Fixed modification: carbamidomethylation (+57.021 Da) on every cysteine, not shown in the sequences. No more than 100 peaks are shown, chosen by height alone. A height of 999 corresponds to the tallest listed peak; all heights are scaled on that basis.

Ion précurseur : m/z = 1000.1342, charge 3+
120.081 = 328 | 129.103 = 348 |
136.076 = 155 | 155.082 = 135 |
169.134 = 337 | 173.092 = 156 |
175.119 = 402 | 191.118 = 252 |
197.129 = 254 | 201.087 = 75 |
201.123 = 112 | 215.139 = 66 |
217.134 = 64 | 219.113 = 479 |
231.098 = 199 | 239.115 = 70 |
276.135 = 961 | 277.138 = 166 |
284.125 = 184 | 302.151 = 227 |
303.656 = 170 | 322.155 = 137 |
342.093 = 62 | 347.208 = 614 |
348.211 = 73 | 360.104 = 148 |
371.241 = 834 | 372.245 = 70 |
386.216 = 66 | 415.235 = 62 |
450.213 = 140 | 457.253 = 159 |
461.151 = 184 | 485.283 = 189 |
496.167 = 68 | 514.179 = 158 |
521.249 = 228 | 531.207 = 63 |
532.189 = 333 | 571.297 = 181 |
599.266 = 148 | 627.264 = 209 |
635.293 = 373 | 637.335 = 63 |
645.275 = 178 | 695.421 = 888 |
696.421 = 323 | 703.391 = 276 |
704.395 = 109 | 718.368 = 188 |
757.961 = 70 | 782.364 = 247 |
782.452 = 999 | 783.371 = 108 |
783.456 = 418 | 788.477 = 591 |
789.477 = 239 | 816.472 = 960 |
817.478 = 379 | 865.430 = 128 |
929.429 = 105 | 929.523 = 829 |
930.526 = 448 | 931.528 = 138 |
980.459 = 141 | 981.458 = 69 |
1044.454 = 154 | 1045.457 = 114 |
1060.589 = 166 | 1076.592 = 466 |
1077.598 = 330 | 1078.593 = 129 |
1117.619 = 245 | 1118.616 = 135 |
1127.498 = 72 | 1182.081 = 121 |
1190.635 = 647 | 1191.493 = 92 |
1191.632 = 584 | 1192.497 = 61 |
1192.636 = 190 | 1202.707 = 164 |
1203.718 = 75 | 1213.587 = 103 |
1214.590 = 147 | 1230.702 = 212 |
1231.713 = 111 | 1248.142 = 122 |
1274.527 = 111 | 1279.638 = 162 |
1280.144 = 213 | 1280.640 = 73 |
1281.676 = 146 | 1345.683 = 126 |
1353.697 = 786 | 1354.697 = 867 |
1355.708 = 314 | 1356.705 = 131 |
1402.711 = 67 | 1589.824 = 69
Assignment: RLYVGNIPFGITEESMM[Oxidation]DFFNAQM[Oxidation]R (0.85) or RLYVGNIPFGITEESM[Oxidation]MDFFNAQM[Oxidation]R (0.15)
Modified residues: oxidation on M17 and oxidation on M24
Chemical formula: C132H200N34O40S3
Calculated mass: 2997.3823 Da
Precursor error: -0.5 ppm
Neutral mass: 2997.381 Da
Marked peaks (first sequence): 175.119 is y1 | 322.155 is y2 | 450.213 is y3 | 521.249 is y4 | 635.293 is y5 | 782.364 is y6 | 929.429 is y7 | 1044.454 is y8 | 1191.493 is y9 | 217.134 is b3++ | 703.391 is b6 | 816.472 is b7 | 1060.589 is b9 | 1117.619 is b10 | 1230.702 is b11 | 1589.824 is b14 | 386.216 is y3-CH4SO | 457.253 is y4-CH4SO | 571.297 is y5-CH4SO | 718.368 is y6-CH4SO | 865.430 is y7-CH4SO | 980.459 is y8-CH4SO | 1127.498 is y9-CH4SO | 788.477 is a7 | 1202.707 is a11 | 302.151 is internal-PFG | 415.235 is internal-IPFG | 120.081 is F immonium | 136.076 is Y immonium | 704.395 is b6 isotope | 783.371 is y6 isotope | 789.477 is a7 isotope | 817.478 is b7 isotope | 981.458 is y8-CH4SO isotope | 1045.457 is y8 isotope | 1118.616 is b10 isotope | 1192.497 is y9 isotope | 1203.718 is a11 isotope | 1231.713 is b11 isotope
Another precursor seems to contribute: ATENDIYNFFSPLNPVR/2 at m/z 998.99, with 173.092 is b2 | 371.241 is y3 | 485.283 is y4 | 531.207 is b5 | 695.421 is y6 | 782.452 is y7 | 929.523 is y8 | 1076.592 is y9 | 1190.635 is y10 | 1353.697 is y11

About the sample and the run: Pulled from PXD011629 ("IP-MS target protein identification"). Sample conditions: material: SDS-PAGE gel band of immunoprecipitate; treatment: immunoprecipitation with monoclonal antibody; extract: antibody pull-down, in-gel digest. For digestion, trypsin was used. The fragments were produced by HCD.